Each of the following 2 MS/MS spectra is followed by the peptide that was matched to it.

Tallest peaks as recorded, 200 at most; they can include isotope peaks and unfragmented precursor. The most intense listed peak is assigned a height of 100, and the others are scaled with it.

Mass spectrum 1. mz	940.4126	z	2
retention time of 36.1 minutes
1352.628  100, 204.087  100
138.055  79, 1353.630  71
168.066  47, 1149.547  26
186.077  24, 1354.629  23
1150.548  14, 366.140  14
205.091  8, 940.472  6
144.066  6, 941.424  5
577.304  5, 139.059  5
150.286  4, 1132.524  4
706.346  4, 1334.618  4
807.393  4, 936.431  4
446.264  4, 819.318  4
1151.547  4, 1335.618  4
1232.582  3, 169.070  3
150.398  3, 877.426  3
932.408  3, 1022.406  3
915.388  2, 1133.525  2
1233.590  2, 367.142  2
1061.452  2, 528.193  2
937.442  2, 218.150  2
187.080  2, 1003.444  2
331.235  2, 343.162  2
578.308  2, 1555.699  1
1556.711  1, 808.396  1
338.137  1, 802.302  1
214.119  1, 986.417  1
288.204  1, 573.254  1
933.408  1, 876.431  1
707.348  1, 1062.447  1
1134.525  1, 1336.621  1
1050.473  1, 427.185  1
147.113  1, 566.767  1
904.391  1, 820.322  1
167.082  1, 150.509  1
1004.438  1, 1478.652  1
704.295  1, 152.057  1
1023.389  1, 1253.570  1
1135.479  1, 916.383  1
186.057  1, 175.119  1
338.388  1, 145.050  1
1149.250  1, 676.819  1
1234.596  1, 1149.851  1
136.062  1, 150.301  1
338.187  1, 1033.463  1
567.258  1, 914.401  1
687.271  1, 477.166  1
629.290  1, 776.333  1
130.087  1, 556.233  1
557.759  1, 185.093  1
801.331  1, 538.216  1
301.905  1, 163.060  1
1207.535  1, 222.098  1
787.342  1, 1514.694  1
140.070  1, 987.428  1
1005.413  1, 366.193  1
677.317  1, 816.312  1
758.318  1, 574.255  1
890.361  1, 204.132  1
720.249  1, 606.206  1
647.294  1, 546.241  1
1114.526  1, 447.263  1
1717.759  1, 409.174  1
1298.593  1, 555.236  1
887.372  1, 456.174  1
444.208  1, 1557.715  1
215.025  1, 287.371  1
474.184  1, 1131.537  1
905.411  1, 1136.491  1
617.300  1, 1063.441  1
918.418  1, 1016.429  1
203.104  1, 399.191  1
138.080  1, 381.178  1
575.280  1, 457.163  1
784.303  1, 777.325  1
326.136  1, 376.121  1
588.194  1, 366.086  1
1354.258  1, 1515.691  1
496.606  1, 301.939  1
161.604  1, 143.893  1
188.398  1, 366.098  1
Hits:
1) VN(HexNAc2Hex2)ETEMDIAK: 90%
Chemical formula: C75H126N14O39S; Measured neutral mass: 1878.811 Da; Order taken from the database: none
Identified fragments: 1352.628 Y1; 204.087 HexNAc; 138.055 HexNAc fragment; 1353.630 Y1 13C; 168.066 HexNAc-2H2O; 1149.547 Y0; 186.077 HexNAc-H2O; 1354.629 Y1 13C2; 1150.548 Y0 13C; 366.140 HexHexNAc; 205.091 HexNAc 13C; 144.066 HexNAc fragment; 577.304 y5; 139.059 HexNAc fragment 13C; 706.346 y6; 807.393 y7; 936.431 y8; 446.264 y4; 819.318 b7; 1151.547 Y0 13C2; 169.070 HexNAc-2H2O 13C; 932.408 b8; 915.388 b8-NH3; 367.142 HexHexNAc 13C; 528.193 Hex2HexNAc; 937.442 y8 13C; 218.150 y2; 187.080 HexNAc-H2O 13C; 1003.444 b9; 331.235 y3; 343.162 b3; 578.308 y5 13C; 1555.699 Y2; 1556.711 Y2 13C; 808.396 y7 13C; 802.302 b7-NH3; 214.119 b2; 986.417 b9-NH3; 573.254 b5; 933.408 b8 13C; 707.348 y6 13C; 1050.473 y9; 427.185 b4-NH3; 147.113 y1; 820.322 b7 13C; 1004.438 b9 13C; 916.383 b8-NH3 13C; 477.166 internal TEMD; 987.428 b9-NH3 13C; 574.255 b5 13C; 447.263 y4 13C; 1557.715 Y2 13C2; 474.184 internal NETE; 376.121 internal EMD

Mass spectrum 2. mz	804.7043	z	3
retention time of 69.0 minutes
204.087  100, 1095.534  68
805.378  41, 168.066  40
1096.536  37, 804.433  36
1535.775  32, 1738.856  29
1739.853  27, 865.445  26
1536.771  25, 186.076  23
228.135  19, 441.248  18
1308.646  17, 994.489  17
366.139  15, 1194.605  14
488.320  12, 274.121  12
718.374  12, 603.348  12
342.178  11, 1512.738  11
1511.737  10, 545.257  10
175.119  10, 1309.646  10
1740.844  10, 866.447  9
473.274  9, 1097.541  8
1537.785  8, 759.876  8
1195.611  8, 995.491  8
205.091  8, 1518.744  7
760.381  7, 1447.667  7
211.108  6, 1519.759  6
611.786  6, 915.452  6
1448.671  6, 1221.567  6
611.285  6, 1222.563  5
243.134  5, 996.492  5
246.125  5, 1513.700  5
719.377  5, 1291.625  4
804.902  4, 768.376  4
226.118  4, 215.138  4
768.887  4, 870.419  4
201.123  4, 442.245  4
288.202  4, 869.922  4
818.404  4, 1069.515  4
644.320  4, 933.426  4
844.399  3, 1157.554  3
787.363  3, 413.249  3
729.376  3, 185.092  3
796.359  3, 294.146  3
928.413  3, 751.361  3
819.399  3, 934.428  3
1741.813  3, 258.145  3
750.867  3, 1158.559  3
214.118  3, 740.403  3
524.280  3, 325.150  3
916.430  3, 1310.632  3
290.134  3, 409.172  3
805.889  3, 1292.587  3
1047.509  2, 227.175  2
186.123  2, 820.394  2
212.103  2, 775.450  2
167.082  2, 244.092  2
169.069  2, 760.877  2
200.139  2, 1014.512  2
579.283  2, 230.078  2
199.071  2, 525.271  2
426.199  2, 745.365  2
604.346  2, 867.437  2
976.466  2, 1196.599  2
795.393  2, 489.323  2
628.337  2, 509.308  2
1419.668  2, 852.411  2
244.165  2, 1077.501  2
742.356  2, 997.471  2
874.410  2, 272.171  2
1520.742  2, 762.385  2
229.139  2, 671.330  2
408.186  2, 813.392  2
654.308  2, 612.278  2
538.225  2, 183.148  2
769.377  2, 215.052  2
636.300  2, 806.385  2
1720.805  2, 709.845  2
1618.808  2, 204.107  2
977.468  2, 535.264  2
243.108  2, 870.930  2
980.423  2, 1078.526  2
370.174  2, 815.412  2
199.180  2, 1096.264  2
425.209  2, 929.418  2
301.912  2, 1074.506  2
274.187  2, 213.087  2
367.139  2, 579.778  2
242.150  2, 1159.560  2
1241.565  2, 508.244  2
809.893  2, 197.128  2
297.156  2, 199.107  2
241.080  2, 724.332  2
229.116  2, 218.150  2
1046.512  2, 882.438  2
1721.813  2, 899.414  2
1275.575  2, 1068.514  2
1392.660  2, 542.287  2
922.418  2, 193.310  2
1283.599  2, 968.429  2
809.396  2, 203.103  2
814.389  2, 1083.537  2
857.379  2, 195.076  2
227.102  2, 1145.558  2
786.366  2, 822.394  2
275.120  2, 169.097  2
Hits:
1) VQNVTEFDDSLLR plus an N-glycan near 876 Da; its composition is open: 90%
Measured neutral mass: 2411.091 Da
Identified fragments: 204.087 HexNAc; 1095.534 y9; 168.066 HexNAc-2H2O; 1096.536 y9 13C; 1535.775 Y0; 1738.856 Y1; 1739.853 Y1 13C; 865.445 y7; 1536.771 Y0 13C; 186.076 HexNAc-H2O; 228.135 b2; 441.248 b4; 1308.646 y11; 994.489 y8; 366.139 HexHexNAc; 1194.605 y10; 488.320 y4; 718.374 y6; 603.348 y5; 342.178 b3; 175.119 y1; 1309.646 y11 13C; 1740.844 Y1 13C2; 866.447 y7 13C; 1097.541 y9 13C2; 1537.785 Y0 13C2; 1195.611 y10 13C; 995.491 y8 13C; 205.091 HexNAc 13C; 211.108 b2-NH3; 996.492 y8 13C2; 719.377 y6 13C; 1291.625 y11-NH3; 870.419 Y1++ 13C; 201.123 internal VT; 288.202 y2; 869.922 Y1++; 818.404 b7; 933.426 b8; 413.249 a4; 934.428 b8 13C; 214.118 internal NV; 524.280 b5-H2O; 325.150 b3-NH3; 227.175 internal LL; 186.123 internal NV-CO; 169.069 HexNAc-2H2O 13C; 200.139 a2; 525.271 b5-NH3; 604.346 y5 13C; 976.466 y8-H2O; 489.323 y4 13C; 1419.668 y12-NH3; 229.139 b2 13C; 671.330 b6; 977.468 y8-H2O 13C; 243.108 internal QN; 199.180 internal LL-CO; 367.139 HexHexNAc 13C

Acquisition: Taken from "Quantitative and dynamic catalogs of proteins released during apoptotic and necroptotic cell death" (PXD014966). Source species: Homo sapiens. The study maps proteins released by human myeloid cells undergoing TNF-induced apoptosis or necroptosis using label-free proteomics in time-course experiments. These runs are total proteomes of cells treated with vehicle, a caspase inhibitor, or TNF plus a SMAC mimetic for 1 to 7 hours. The protein sample was treated with trypsin for digestion. Fragmentation method: HCD.